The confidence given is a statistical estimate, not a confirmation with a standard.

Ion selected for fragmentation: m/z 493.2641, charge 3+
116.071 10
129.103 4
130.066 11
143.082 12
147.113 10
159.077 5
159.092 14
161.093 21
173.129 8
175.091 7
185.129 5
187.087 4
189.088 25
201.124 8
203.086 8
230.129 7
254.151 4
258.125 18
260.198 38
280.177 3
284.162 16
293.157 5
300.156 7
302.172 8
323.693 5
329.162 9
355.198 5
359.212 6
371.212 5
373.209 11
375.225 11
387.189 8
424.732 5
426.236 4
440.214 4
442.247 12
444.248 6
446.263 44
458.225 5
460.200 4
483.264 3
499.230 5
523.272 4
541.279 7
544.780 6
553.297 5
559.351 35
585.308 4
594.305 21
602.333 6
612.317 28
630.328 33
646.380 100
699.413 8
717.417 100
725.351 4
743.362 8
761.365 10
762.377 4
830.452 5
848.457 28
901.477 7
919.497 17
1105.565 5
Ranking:
* STIAWAMASLADIK (confident)
PTMs: none; Formula: C66H108N16O20S; Bond coverage: 12 of 13; Source protein: U6 snRNA (guanine-N(2))-methyltransferase THUMPD2 (THUMPD2, Q9BTF0); Neutral mass: 1476.770 Da; Stretches of unproven order: S1-T2
Peaks accounted for:
129.103 → y1-H2O
147.113 → y1
159.077 → internal AS
159.092 → immonium W
161.093 → a2
173.129 → internal SL-CO
175.091 → internal AM-CO
185.129 → internal IA
189.088 → b2
201.124 → internal SL
203.086 → internal AM
230.129 → internal AW-CO
258.125 → internal AW
260.198 → y2
280.177 → y5²⁺
284.162 → b3-H2O
300.156 → internal LAD
302.172 → b3
323.693 → y6²⁺
329.162 → internal AWA
355.198 → b4-H2O
359.212 → y7²⁺
371.212 → internal IAW
373.209 → b4
375.225 → y3
387.189 → internal SLAD
424.732 → y8²⁺
442.247 → internal IAWA
446.263 → y4
460.200 → internal AWAM
541.279 → b5-H2O
544.780 → y10-NH3²⁺
553.297 → y10²⁺
559.351 → y5
602.333 → a6
612.317 → b6-H2O
630.328 → b6
646.380 → y6
717.417 → y7
743.362 → b7-H2O
761.365 → b7
830.452 → y8-H2O
848.457 → y8
901.477 → y9-H2O
919.497 → y9

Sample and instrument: Sample: Homo sapiens. The protein sample was treated with trypsin for digestion. Frag. method: HCD.